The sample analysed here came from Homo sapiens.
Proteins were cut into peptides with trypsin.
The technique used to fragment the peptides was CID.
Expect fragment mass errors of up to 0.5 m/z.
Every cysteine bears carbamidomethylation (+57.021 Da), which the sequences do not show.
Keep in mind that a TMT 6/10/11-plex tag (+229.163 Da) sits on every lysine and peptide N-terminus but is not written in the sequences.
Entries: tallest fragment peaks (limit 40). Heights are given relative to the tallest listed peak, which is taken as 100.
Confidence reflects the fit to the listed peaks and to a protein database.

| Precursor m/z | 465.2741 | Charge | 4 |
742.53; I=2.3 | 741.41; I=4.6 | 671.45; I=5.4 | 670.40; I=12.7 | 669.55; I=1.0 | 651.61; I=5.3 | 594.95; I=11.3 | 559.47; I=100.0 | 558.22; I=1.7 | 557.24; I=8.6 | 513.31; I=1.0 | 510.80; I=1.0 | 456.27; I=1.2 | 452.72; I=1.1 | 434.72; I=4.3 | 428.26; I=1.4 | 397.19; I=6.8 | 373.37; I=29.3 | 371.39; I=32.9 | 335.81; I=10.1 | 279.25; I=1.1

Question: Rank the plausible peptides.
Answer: VVEIAPAAHLDPQLR, 0.99

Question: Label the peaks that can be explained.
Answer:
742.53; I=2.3 [unknown] | 741.41; I=4.6 [unknown] | 671.45; I=5.4 [b4 iso1] | 670.40; I=12.7 [b4] | 669.55; I=1.0 [unknown] | 651.61; I=5.3 [y12(2+)] | 594.95; I=11.3 [y11(2+)] | 559.47; I=100.0 [y10(2+) or b9(2+)] | 558.22; I=1.7 [b3 iso1] | 557.24; I=8.6 [b3] | 513.31; I=1.0 [y4] | 510.80; I=1.0 [unknown] | 456.27; I=1.2 [unknown] | 452.72; I=1.1 [unknown] | 434.72; I=4.3 [y12(3+)] | 428.26; I=1.4 [b2] | 397.19; I=6.8 [y11(3+)] | 373.37; I=29.3 [y10(3+)] | 371.39; I=32.9 [y6(2+) or b5(2+)] | 335.81; I=10.1 [b4(2+)] | 279.25; I=1.1 [unknown]